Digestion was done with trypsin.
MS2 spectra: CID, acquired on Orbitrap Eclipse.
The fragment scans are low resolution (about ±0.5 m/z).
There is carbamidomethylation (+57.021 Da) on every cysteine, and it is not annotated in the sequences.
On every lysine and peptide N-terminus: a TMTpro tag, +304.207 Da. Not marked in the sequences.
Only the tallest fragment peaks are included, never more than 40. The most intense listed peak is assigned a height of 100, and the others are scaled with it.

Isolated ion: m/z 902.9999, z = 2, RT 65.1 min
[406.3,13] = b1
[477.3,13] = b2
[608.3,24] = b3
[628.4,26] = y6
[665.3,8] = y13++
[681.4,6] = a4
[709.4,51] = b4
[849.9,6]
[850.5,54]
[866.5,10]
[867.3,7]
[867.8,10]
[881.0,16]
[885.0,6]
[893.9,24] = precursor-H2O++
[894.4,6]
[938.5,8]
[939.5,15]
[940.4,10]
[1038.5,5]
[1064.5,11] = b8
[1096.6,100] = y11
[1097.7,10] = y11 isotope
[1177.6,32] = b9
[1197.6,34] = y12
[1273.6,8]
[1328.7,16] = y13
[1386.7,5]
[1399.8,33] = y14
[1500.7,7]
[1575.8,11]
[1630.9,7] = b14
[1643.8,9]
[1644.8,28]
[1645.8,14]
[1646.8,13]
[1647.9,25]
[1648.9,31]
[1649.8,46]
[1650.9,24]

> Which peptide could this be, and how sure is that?
TAMTPGSNIPLTAAR (high)

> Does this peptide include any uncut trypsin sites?
No site was missed.

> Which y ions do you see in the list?
y6, y11, y12, y13 and y14.